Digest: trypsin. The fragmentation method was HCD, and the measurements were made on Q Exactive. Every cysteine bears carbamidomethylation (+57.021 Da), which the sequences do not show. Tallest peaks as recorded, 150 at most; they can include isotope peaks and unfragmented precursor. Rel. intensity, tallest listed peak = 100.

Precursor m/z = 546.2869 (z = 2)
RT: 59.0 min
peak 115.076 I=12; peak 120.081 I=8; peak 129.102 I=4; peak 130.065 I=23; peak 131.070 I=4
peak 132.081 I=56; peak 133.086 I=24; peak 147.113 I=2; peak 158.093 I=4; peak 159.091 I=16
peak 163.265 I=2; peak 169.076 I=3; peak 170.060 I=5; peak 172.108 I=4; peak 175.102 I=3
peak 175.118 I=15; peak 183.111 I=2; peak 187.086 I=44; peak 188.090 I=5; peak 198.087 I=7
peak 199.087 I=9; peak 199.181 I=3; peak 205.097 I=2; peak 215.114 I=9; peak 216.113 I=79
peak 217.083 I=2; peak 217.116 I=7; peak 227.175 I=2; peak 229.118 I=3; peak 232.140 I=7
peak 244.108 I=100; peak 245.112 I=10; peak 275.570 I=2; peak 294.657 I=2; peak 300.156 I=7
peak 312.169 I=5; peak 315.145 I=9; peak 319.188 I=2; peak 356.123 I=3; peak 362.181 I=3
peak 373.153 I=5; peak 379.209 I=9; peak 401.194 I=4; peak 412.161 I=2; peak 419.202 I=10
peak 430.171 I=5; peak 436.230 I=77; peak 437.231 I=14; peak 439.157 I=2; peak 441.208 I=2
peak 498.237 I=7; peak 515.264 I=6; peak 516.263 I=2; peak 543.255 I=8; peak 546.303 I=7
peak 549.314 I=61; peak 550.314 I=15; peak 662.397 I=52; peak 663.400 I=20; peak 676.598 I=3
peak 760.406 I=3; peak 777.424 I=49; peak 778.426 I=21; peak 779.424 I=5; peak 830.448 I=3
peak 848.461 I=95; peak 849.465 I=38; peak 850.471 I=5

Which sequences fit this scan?
GWADLIGFGR, 99%

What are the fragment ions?
120.081: imm(F) | 158.093: y(1)-NH3+ | 159.091: imm(W) | 175.118: y(1)+ | 199.181: internal-LI-CO | 205.097: internal-GF | 215.114: y(2)-NH3+ | 216.113: a(2)+ | 217.116: a(2)+ isotope | 227.175: internal-LI | 229.118: internal-DL | 232.140: y(2)+ | 244.108: b(2)+ | 245.112: b(2)+ isotope | 300.156: internal-ADL | 315.145: b(3)+ | 362.181: y(3)-NH3+ | 379.209: y(3)+ | 412.161: b(4)-H2O+ | 419.202: y(4)-NH3+ | 430.171: b(4)+ | 436.230: y(4)+ | 437.231: y(4)+ isotope | 515.264: a(5)+ | 516.263: a(5)+ isotope | 543.255: b(5)+ | 549.314: y(5)+ | 550.314: y(5)+ isotope | 662.397: y(6)+ | 663.400: y(6)+ isotope | 777.424: y(7)+ | 778.426: y(7)+ isotope | 779.424: y(7)+ 2nd isotope | 830.448: y(8)-H2O+ | 848.461: y(8)+ | 849.465: y(8)+ isotope | 850.471: y(8)+ 2nd isotope

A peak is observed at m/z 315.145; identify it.
Assignment for m/z 315.145: b(3)+, i.e. the first 3 residues (GWA), charge 1+.

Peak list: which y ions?
y1, y2, y3, y4, y5, y6, y7 and y8.